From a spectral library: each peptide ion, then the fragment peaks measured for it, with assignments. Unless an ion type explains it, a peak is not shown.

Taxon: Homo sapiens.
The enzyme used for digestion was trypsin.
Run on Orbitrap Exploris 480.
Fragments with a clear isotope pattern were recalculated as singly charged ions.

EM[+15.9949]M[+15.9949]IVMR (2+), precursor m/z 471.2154
175.12 57 y1
213.09 15 b2-CH4SO
259.07 75 b2-H2O
277.09 14 b2
289.13 8 y2-NH3
301.18 11 y5-CH4SO²⁺
306.16 68 y2
333.18 12 y5²⁺
374.70 6 y6-CH4SO²⁺
405.23 100 y3
406.11 63 b3-H2O
406.70 10 y6²⁺
439.22 7 p-CH4SO²⁺
518.31 48 y4
519.20 10 b4-H2O
601.35 83 y5-CH4SO
665.35 71 y5
Estimated probability: 99%

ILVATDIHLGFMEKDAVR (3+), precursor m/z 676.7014
171.11 7 int VA
175.12 12 y1
185.16 11 int LV-CO
199.18 100 a2
213.16 7 int LV
223.16 7 int IH-CO
227.18 72 b2
251.15 11 int IH
288.12 7 int ATD
326.24 8 b3
345.22 20 y3
387.19 7 int VATD
460.25 6 y4
588.35 8 y5
601.31 6 y16³⁺
651.83 29 y11²⁺
708.38 23 y12²⁺
765.89 9 y13²⁺
816.41 31 y14²⁺
843.43 10 y15-NH3²⁺
848.43 10 y7
851.93 64 y15²⁺
892.46 12 y16-H2O²⁺
901.47 87 y16²⁺
958.01 18 y17²⁺
995.50 11 y8
1052.52 70 y9
1165.60 42 y10
1302.66 26 y11
Estimated probability: 99%

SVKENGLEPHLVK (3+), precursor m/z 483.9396
159.11 38 a2
169.10 4 b2-H2O
187.11 100 b2
235.12 21 int PH
246.18 5 y2
251.15 5 int HL
297.19 15 y5²⁺
348.20 6 int PHL
359.26 5 y3
429.21 5 int KENG
447.27 4 int PHLV
496.32 5 y4
593.38 24 y5
615.31 10 b6
722.42 5 y6
Estimated probability: 99%